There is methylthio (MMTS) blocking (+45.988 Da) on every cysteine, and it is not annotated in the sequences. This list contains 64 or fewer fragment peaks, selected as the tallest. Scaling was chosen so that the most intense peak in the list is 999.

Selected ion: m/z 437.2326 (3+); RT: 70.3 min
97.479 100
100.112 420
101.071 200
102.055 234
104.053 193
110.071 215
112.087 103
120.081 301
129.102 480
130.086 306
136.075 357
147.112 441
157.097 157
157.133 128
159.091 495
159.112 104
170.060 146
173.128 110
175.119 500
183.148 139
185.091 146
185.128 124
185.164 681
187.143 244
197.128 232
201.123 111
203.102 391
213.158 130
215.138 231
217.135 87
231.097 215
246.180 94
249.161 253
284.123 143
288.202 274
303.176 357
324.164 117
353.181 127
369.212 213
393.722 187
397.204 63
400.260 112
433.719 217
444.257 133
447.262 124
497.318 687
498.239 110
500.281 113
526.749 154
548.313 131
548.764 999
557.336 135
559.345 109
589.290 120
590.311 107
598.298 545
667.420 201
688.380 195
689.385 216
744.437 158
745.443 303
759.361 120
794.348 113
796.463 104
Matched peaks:
  175.119 y1 +R
  400.260 y3 +PK
  497.318 y4 +P
  249.161 y4 2+
  667.420 y6 +GI
  796.463 y7 +E
  447.262 y8 2+ +P
  231.097 b2 +TE
  203.102 a2
  284.123 int. PEG
  397.204 int. PEGI
  102.055 imm(E)
  112.087 imm(R-NH3)
  159.091 imm(W)
First choice: TEWPEGIPPKR - 90%
Monoisotopic mass: 1308.6826 Da; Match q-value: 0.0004

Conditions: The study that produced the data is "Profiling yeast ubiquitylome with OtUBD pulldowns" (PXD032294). Sample from Saccharomyces cerevisiae. Sample conditions: material: whole cell lysate, affinity pulldown eluate; medium: YPD; time: mid-exponential phase. Proteolytic enzyme: trypsin. Acquisition was done on Q Exactive.